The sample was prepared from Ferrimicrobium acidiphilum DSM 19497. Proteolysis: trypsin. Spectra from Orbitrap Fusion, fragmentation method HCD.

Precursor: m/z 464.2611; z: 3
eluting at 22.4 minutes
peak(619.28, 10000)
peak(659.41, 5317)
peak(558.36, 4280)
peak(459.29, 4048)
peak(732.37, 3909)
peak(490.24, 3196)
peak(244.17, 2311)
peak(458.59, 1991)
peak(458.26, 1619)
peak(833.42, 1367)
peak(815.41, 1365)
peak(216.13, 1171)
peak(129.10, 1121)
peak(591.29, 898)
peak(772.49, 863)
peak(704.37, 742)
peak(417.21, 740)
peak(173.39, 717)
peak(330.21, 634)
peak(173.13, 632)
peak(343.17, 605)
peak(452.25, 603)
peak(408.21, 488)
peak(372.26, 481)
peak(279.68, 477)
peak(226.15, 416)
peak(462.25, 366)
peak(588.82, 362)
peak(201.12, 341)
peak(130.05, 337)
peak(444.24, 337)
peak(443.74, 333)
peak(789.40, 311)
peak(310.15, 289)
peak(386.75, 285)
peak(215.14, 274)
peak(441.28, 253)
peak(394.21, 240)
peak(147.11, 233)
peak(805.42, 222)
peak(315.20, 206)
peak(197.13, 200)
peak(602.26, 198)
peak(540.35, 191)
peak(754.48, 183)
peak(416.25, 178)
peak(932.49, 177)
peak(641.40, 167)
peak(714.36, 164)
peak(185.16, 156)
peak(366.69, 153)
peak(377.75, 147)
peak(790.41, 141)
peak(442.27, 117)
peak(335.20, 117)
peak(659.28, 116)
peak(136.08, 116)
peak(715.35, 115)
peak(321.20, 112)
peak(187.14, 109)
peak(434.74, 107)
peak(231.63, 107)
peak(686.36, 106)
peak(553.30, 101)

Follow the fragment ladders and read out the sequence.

Since the precursor at m/z 464.2611 has charge 3+, its neutral mass is 1389.761 Da.

y series, reading in from the C-terminus, initial value water plus a proton (19.018):
y1 147.11: +128.09 = K
y2 244.17: +97.06 = P
y3 372.26: +128.09 = K
y4 459.29: +87.03 = S
y5 558.36: +99.07 = V
y6 659.41: +101.05 = T
y7 772.49: +113.08 = L/I
Subtracting the last y ion from MH+: 618.28 = a gap (residues unknown)

We read the b series from the N-terminus, starting from a proton (1.007):
b? 343.17: +342.16 = possibly R + W (order not shown)
b? 490.24: +147.07 = F
b? 619.28: +129.04 = E
b? 732.37: +113.09 = L/I
b? 833.42: +101.05 = T
b? 932.49: +99.07 = V

Putting the steps together: [342.16 Da]FELTVSKPK. This is not a full sequence. L is written for L/I.

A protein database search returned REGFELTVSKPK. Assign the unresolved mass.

342.16 = REG (calculated 342.165)
Calculated mass 1389.762 Da; observed 1389.761 Da.

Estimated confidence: confident
Peak annotations:
619.28: b_5
659.41: y_6
558.36: y_5
459.29: y_4
732.37: b_6
490.24: b_4
244.17: y_2
458.59: precursor-H2O 3+ 13C
458.26: precursor-H2O 3+
833.42: b_7
815.41: b_7-H2O
216.13: int(SK)
129.10: y_1-H2O
591.29: a_5
772.49: y_7
704.37: a_6
417.21: b_7 2+
330.21: y_6 2+
173.13: int(TV-CO)
343.17: b_3
408.21: b_7-H2O 2+
372.26: y_3
279.68: y_5 2+
226.15: y_2-H2O
462.25: a_4
201.12: int(TV)
310.15: b_5 2+
386.75: y_7 2+
215.14: int(LT)
441.28: y_4-H2O
147.11: y_1
805.42: a_7
315.20: int(VSK)
197.13: int(LT-H2O)
602.26: b_5-NH3
540.35: y_5-H2O
754.48: y_7-H2O
416.25: int(TVSK)
932.49: b_8
641.40: y_6-H2O
714.36: b_6-H2O
366.69: b_6 2+
377.75: y_7-H2O 2+
442.27: y_4-NH3
321.20: y_6-H2O 2+
187.14: int(LT-CO)